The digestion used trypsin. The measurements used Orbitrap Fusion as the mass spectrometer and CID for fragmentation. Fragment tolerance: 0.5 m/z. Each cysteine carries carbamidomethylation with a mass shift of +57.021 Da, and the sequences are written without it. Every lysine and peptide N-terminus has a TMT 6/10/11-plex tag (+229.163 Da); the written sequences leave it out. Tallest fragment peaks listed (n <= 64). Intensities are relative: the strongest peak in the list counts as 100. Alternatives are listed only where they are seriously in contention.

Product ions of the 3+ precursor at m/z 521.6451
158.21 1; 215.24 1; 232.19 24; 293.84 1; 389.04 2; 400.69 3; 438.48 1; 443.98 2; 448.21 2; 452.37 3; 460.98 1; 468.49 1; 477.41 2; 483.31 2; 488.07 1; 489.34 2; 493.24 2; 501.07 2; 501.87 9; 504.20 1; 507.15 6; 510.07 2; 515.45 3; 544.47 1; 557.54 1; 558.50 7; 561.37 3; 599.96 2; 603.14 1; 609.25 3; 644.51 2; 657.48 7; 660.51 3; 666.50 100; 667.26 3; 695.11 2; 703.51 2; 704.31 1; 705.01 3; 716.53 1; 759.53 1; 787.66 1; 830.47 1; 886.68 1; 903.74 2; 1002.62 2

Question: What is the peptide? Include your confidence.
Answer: TRVFAVVITDGR
Est. probability: 99%

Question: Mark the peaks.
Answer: b10++ = 666.50 | y2+ = 232.19 | b7++ = 501.87 | b10-H2O++ = 657.48 | y5+ = 561.37 | b6++ = 452.37 | y6+ = 660.51 | b9++ = 609.25

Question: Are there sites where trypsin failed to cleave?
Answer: 1 left uncut: after R2.

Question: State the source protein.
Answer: Collagen alpha-2(VI) chain (Col6a2, Q02788), residues 738 to 749.

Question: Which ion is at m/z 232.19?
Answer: m/z 232.19: y2+, the last 2 residues (GR), charge 1+.

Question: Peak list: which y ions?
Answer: y2, y5 and y6.